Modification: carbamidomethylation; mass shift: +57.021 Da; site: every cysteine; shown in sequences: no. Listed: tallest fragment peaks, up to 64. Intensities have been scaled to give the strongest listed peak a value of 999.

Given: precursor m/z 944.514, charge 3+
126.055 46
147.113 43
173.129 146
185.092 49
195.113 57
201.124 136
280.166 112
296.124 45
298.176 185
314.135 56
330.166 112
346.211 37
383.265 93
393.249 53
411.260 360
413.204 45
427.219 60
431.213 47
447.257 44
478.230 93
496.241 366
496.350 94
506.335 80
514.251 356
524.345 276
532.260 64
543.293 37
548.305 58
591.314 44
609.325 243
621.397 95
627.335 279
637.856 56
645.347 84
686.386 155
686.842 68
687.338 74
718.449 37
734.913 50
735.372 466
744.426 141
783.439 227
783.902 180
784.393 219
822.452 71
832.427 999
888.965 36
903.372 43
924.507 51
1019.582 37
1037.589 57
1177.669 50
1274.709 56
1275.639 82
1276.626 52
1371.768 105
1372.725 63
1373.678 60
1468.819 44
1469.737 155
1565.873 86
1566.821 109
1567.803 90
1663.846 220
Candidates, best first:
1. SIETTIPSIILPPPPPGPLS(ph)PVTTAQK: 99%
Mods: phosphorylation on S20
Molecular formula: C127H212N29O41P
Theoretical neutral mass: 2830.5133 Da
Share of listed intensity explained: 78%
Neutral mass: 2830.520 Da
Order not fixed by the main ion series: S1-I2, P7-I10, P16-S20, P21-V22, A25-Q26
Fragment annotation: y1 at 147.113; y3 at 346.211; y4 at 447.257; y5 at 548.305; y7 at 744.426; y12 at 1275.639; y13++ at 686.842; y14 at 1469.737; y14++ at 735.372; y15++ at 783.902; y16 at 1663.846; y16++ at 832.427; y17++ at 888.965; b2 at 201.124; b3 at 330.166; b4 at 431.213; b5 at 532.260; b6 at 645.347; y12-H3PO4 at 1177.669; y13-H3PO4 at 1274.709; y13-H3PO4++ at 637.856; y14-H3PO4 at 1371.768; y14-H3PO4++ at 686.386; y15-H3PO4 at 1468.819; y15-H3PO4++ at 734.913; y16-H3PO4 at 1565.873; y16-H3PO4++ at 783.439; b4-H2O at 413.204; b5-H2O at 514.251; b6-H2O at 627.335; b9-H2O at 924.507; b10-H2O at 1037.589; a2 at 173.129; int PS at 185.092; int PP at 195.113; int IPS-H2O at 280.166; int IPS at 298.176; int IPSI at 411.260; int PSIIL at 524.345; int PPPPPG at 543.293; int PSIILP at 621.397; y13++ M+1 at 687.338; y15++ M+1 at 784.393; y12 M+1 at 1276.626

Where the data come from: Species sampled: Arabidopsis thaliana. Sample details: material: aerial parts; treatment: wind 4 m/s for 5 min; genotype: MKK2-TurboID transgenic. Spectra were acquired on Orbitrap Fusion Lumos.